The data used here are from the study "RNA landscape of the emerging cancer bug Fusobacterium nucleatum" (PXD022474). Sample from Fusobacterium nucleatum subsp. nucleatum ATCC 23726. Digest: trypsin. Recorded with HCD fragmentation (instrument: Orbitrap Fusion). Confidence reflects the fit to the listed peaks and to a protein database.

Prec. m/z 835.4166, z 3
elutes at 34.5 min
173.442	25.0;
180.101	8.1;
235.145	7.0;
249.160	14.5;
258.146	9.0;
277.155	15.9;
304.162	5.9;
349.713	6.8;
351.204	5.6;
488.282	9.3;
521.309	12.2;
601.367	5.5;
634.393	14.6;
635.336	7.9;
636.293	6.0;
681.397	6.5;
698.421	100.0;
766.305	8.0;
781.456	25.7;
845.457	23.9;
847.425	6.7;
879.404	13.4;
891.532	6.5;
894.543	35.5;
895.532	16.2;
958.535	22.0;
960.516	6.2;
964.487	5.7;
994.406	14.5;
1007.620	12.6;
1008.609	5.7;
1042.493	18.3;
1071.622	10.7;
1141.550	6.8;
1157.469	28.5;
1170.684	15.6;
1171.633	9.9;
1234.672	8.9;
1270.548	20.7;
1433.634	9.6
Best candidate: VYEKDN(+0.98)DEYIYILM(+15.99)PLALRE (confidence 0.60)
Neutral mass: 2503.228 Da
Peaks accounted for: a2 235.145 | internal YI-CO 249.160 | internal EK 258.146 | internal YI 277.155 | y2 304.162 | y6²⁺ 349.713 | y4 488.282 | y5 601.367 | y6-NH3 681.397 | y6 698.421 | y7-CH4SO 781.456 | y7 845.457 | y8-CH4SO 894.543 | y8 958.535 | b8 994.406 | y9-CH4SO 1007.620 | y9 1071.622 | b9 1157.469 | y10-CH4SO 1170.684 | y10 1234.672 | b10 1270.548